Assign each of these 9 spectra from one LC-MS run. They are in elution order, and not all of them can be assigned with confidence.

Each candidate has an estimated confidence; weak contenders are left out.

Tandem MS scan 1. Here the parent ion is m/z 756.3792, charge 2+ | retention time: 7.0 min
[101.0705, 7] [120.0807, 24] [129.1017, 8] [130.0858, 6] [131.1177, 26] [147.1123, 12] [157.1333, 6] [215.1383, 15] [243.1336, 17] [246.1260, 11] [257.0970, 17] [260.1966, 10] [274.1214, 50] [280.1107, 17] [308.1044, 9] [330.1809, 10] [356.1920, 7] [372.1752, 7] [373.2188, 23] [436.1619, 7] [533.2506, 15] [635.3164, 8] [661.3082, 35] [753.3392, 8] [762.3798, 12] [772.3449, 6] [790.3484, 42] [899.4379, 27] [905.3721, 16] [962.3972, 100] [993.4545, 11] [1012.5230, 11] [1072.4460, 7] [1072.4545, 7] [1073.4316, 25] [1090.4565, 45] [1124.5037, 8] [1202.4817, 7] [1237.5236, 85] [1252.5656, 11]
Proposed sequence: LEEQLHNEMQLK
Chance of being right: 0.99
Next best: -
Peak assignments: 101.0705 = imm. Q, 129.1017 = y1-H2O, 130.0858 = y1-NH3, 147.1123 = y1, 215.1383 = a2, 243.1336 = b2, 260.1966 = y2, 372.1752 = b3, 635.3164 = y10²⁺, 762.3798 = y6, 899.4379 = y7, 993.4545 = b8, 1012.5230 = y8, 1124.5037 = b9, 1252.5656 = b10

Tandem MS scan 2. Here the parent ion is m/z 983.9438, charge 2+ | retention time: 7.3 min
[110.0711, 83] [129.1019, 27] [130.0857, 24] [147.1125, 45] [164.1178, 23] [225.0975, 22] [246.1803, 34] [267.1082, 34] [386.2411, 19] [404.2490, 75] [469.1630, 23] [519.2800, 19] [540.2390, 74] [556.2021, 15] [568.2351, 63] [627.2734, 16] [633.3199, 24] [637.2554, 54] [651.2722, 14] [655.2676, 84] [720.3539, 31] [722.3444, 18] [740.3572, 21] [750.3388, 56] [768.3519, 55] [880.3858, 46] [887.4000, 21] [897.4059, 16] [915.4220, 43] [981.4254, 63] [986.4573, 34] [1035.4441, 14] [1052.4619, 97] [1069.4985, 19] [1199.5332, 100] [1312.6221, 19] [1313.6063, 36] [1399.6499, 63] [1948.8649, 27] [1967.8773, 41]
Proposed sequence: VSDEHSLFATC[Carbamidomethyl]SNDGTVK
Chance of being right: 0.99
Next best: -
Peak assignments: 110.0711 = imm. H, 129.1019 = y1-H2O, 130.0857 = y1-NH3, 147.1125 = y1, 225.0975 = internal HS, 246.1803 = y2, 267.1082 = internal EH, 386.2411 = y4-H2O, 404.2490 = y4, 519.2800 = y5, 540.2390 = a5, 568.2351 = b5, 627.2734 = a6, 633.3199 = y6, 637.2554 = b6-H2O, 655.2676 = b6, 720.3539 = y7, 740.3572 = a7, 750.3388 = b7-H2O, 768.3519 = b7, 880.3858 = y8, 897.4059 = b8-H2O, 915.4220 = b8, 981.4254 = y9, 986.4573 = b9, 1035.4441 = y10-NH3, 1052.4619 = y10, 1069.4985 = b10-H2O, 1199.5332 = y11, 1312.6221 = y12, 1399.6499 = y13

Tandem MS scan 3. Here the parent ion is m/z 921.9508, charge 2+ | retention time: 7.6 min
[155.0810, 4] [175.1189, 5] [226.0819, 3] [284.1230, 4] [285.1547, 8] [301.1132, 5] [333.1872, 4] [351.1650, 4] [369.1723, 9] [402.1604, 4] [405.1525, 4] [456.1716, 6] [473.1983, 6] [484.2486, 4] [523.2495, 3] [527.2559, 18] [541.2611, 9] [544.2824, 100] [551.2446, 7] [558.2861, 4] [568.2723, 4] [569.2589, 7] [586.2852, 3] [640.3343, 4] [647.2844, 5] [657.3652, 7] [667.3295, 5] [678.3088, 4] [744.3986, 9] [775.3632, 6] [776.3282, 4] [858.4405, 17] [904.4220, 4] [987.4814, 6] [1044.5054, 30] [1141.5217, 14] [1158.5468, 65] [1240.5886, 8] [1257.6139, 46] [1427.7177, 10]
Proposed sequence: ATENGLVNGENSIPNGTR
Chance of being right: 0.99
Next best: -
Peak assignments: 155.0810 = b2-H2O, 175.1189 = y1, 284.1230 = b3-H2O, 285.1547 = internal NGL, 301.1132 = internal ENG, 333.1872 = y3, 402.1604 = internal TENG, 456.1716 = b5-NH3, 473.1983 = b5, 527.2559 = y5-NH3, 544.2824 = y5, 558.2861 = a6, 568.2723 = b6-H2O, 569.2589 = b6-NH3, 586.2852 = b6, 640.3343 = y6-NH3, 657.3652 = y6, 744.3986 = y7, 858.4405 = y8, 987.4814 = y9, 1044.5054 = y10, 1141.5217 = y11-NH3, 1158.5468 = y11, 1240.5886 = y12-NH3, 1257.6139 = y12, 1427.7177 = y14

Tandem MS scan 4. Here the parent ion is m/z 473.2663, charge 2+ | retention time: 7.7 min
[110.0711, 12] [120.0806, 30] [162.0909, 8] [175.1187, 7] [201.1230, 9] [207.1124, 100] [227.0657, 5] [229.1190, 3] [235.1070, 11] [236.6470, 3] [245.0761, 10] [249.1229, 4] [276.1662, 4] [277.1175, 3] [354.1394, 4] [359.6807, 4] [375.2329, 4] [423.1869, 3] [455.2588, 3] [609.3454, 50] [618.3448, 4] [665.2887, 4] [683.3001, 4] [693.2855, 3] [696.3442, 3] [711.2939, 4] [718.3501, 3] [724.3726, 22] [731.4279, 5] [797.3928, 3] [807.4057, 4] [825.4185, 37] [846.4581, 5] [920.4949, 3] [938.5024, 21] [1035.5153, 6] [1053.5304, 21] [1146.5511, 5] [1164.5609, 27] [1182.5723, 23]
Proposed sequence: VDLLEQTK
Chance of being right: 0.85
Next best: -
Peak assignments: 618.3448 = y5, 731.4279 = y6, 846.4581 = y7

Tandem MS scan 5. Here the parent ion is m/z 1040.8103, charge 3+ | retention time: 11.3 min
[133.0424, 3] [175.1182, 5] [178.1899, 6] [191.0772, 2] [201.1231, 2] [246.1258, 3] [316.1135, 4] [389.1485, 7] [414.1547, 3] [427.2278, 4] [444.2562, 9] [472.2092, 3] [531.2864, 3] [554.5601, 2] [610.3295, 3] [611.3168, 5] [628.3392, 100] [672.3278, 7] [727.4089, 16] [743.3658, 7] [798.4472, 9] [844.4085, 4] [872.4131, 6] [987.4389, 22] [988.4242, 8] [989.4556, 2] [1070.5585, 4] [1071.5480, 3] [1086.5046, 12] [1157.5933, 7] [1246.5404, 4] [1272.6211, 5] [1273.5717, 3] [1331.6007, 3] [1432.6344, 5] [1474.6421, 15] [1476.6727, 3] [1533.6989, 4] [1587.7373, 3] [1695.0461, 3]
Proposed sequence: GREETVAEDVC[Carbamidomethyl]IDLTC[Carbamidomethyl]DSGSQAVPSPATR
Chance of being right: 0.99
Next best: -
Peak assignments: 133.0424 = imm. C(cam), 175.1182 = y1, 201.1231 = internal TV, 316.1135 = internal AED, 389.1485 = internal C[Carbamidomethyl]ID, 427.2278 = y4-NH3, 444.2562 = y4, 472.2092 = b4, 531.2864 = y5, 610.3295 = y6-H2O, 611.3168 = y6-NH3, 628.3392 = y6, 672.3278 = b6, 727.4089 = y7, 743.3658 = b7, 798.4472 = y8, 872.4131 = b8, 987.4389 = b9, 1070.5585 = y11, 1086.5046 = b10, 1157.5933 = y12, 1246.5404 = b11, 1272.6211 = y13, 1432.6344 = y14, 1474.6421 = b13, 1533.6989 = y15, 1587.7373 = b14

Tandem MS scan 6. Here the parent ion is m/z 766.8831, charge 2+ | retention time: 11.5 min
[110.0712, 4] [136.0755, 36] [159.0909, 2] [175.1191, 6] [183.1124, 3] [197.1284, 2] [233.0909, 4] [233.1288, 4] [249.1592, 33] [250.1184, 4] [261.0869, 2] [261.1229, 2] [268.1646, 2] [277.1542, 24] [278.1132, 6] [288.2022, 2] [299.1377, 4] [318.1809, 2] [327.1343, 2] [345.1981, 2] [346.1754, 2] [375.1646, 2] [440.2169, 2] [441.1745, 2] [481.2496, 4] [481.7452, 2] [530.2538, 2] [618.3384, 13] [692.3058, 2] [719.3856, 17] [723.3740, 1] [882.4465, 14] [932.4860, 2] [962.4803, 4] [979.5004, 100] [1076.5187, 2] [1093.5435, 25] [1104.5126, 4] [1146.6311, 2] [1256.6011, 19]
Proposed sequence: LYYNPYTGC[Carbamidomethyl]IIR
Chance of being right: 0.99
Next best: -
Peak assignments: 136.0755 = imm. Y, 175.1191 = y1, 233.1288 = internal PY-CO, 249.1592 = a2, 250.1184 = internal YN-CO, 261.1229 = internal PY, 277.1542 = b2, 278.1132 = internal YN, 288.2022 = y2, 299.1377 = internal YY-CO, 327.1343 = internal YY, 375.1646 = internal YNP, 440.2169 = b3, 441.1745 = internal YYN, 481.2496 = y8-H2O²⁺, 481.7452 = y8-NH3²⁺, 618.3384 = y5, 692.3058 = internal PYTGC[Carbamidomethyl]I, 719.3856 = y6, 882.4465 = y7, 962.4803 = y8-NH3, 979.5004 = y8, 1076.5187 = y9-NH3, 1093.5435 = y9, 1256.6011 = y10

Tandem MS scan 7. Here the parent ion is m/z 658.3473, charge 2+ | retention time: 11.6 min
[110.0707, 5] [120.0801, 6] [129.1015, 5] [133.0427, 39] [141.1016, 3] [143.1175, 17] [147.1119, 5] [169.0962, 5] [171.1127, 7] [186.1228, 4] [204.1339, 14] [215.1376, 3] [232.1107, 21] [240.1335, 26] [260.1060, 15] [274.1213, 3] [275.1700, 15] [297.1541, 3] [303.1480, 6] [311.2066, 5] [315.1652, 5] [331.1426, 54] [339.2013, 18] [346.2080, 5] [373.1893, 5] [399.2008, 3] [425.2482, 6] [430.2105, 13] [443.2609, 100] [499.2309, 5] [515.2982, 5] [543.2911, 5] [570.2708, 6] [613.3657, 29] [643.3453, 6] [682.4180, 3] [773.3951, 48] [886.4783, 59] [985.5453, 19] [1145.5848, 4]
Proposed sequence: GLC[Carbamidomethyl]VLC[Carbamidomethyl]GLPAAGK
Chance of being right: 0.99
Next best: -
Peak assignments: 129.1015 = y1-H2O, 133.0427 = imm. C(cam), 141.1016 = internal PA-CO, 143.1175 = a2, 147.1119 = y1, 169.0962 = internal PA, 171.1127 = b2, 186.1228 = y2-H2O, 204.1339 = y2, 232.1107 = internal C[Carbamidomethyl]V-CO, 240.1335 = internal PAA, 260.1060 = internal C[Carbamidomethyl]V, 274.1213 = internal LC[Carbamidomethyl], 275.1700 = y3, 297.1541 = internal PAAG, 303.1480 = a3, 331.1426 = b3, 339.2013 = internal GLPA, 346.2080 = y4, 373.1893 = internal LC[Carbamidomethyl]V, 430.2105 = b4, 443.2609 = y5, 515.2982 = a5, 543.2911 = b5, 613.3657 = y7, 773.3951 = y8, 886.4783 = y9, 985.5453 = y10, 1145.5848 = y11

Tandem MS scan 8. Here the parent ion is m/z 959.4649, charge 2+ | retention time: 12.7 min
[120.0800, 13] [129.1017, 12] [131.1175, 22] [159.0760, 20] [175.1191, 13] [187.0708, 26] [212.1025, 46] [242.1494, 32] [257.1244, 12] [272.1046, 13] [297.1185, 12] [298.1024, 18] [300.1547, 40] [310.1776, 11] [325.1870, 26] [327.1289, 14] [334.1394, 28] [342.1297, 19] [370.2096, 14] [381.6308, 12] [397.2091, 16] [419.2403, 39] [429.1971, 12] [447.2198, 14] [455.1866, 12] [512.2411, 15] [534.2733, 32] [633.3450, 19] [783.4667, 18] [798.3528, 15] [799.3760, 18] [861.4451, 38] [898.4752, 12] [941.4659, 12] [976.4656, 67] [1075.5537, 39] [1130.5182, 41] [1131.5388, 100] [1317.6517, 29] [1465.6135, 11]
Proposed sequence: not identified

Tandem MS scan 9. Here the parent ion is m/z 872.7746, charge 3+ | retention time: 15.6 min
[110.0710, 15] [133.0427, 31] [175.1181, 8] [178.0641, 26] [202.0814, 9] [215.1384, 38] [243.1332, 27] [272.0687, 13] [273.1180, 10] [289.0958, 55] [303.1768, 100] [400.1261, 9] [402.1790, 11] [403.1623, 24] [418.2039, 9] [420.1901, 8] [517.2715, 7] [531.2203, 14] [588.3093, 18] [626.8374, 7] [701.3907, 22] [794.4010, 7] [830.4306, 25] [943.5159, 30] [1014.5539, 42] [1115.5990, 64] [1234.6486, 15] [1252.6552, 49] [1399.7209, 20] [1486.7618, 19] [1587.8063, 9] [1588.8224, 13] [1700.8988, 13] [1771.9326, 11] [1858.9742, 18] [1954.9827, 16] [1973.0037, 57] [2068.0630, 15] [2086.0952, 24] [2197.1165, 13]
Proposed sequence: LEC[Carbamidomethyl]QINSALTSFHTALELAVDQR
Chance of being right: 0.99
Next best: -
Peak assignments: 110.0710 = imm. H, 133.0427 = imm. C(cam), 175.1181 = y1, 202.0814 = internal NS, 215.1384 = a2, 243.1332 = b2, 273.1180 = internal NSA, 289.0958 = internal C[Carbamidomethyl]Q, 303.1768 = y2, 402.1790 = internal C[Carbamidomethyl]QI, 403.1623 = b3, 418.2039 = y3, 517.2715 = y4, 531.2203 = b4, 588.3093 = y5, 626.8374 = y11²⁺, 701.3907 = y6, 794.4010 = y14²⁺, 830.4306 = y7, 943.5159 = y8, 1014.5539 = y9, 1115.5990 = y10, 1234.6486 = y11-H2O, 1252.6552 = y11, 1399.7209 = y12, 1486.7618 = y13, 1587.8063 = y14, 1588.8224 = y14+i, 1700.8988 = y15, 1771.9326 = y16, 1858.9742 = y17, 1954.9827 = y18-H2O, 1973.0037 = y18, 2068.0630 = y19-H2O, 2086.0952 = y19, 2197.1165 = y20-NH3

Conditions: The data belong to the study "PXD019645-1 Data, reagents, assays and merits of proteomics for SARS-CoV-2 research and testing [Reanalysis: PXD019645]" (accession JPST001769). Cell line proteomes, likely fractionated for deep coverage and in part stable isotope labelled; LC-MS/MS on Orbitrap Fusion Lumos; reprocessed with MaxQuant. The digestion used trypsin. Tandem mass spectra were obtained on Orbitrap Fusion Lumos.